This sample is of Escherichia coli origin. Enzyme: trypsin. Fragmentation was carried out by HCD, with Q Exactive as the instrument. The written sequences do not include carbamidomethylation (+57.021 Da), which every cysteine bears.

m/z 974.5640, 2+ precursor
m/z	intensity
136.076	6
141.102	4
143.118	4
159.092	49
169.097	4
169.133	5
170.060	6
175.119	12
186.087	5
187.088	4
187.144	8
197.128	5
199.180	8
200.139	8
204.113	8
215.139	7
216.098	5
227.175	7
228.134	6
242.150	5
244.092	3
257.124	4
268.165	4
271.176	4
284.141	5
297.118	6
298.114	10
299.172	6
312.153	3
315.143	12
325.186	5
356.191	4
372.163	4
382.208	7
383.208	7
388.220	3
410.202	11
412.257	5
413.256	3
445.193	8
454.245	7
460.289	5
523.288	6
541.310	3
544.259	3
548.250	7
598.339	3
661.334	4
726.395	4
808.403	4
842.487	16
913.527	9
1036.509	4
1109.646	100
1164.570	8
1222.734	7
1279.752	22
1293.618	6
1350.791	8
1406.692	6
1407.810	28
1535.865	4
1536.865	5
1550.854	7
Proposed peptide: LLWQGAGLPVAPWVALTR 99%
Calculated monoisotopic mass: 1947.1094 Da
Mass error: +2.1 ppm
Explained intensity: 68%
Bonds covered: 11 of 17
Protein match: D-alanine--D-alanine ligase B (ddlB, Q8X9Y6)
Protein's organism: Escherichia coli
Fragment matches: 141.102 = internal-AP-CO | 159.092 = imm. W | 169.097 = internal-AP | 169.133 = internal-PV-CO | 175.119 = y1 | 186.087 = internal-QG | 187.144 = internal-LT-CO | 197.128 = internal-PV | 199.180 = a2 | 215.139 = internal-LT | 227.175 = b2 | 242.150 = internal-AGL | 257.124 = internal-QGA | 268.165 = internal-GLP | 284.141 = internal-PW | 299.172 = internal-GAGL | 315.143 = internal-WQ | 383.208 = internal-PWV | 413.256 = b3 | 454.245 = internal-VAPW | 460.289 = y4 | 541.310 = b4 | 598.339 = b5 | 726.395 = b7 | 842.487 = y7 | 913.527 = y8 | 1109.646 = y10 | 1222.734 = y11 | 1279.752 = y12 | 1350.791 = y13 | 1407.810 = y14 | 1535.865 = y15 | 1536.865 = y15+i